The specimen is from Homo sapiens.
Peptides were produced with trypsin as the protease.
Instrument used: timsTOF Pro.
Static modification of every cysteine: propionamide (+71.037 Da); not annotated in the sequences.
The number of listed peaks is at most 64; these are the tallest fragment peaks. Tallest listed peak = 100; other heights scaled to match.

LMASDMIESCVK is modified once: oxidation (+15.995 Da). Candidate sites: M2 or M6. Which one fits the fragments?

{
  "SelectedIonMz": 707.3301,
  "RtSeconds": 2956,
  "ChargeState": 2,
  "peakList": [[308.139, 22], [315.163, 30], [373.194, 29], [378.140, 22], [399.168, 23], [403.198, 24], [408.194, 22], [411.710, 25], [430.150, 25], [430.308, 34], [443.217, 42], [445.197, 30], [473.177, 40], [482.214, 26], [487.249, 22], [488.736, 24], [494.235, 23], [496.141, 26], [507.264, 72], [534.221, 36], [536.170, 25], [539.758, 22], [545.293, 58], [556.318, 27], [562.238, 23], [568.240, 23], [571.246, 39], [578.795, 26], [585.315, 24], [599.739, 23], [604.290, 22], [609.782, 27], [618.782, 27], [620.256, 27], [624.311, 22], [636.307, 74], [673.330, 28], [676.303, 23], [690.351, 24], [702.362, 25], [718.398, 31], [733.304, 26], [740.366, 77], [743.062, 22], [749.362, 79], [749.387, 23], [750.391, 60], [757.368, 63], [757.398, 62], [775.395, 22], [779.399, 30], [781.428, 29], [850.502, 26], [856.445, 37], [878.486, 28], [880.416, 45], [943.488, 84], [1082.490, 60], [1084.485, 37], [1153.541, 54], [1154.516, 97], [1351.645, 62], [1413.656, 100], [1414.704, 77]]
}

M2 bears the modification, and the peptide is LM(ox)ASDMIESCVK. The ions y7 at 880.416, y9 at 1082.490 and y10 at 1153.541 fit M2 and not M6.

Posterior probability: 99%
Interpreted peaks: 403.198 is y3-NH3, 507.264 is y4, 534.221 is b5, 636.307 is y5, 749.387 is y6, 880.416 is y7, 1082.490 is y9, 1153.541 is y10, 1413.656 is p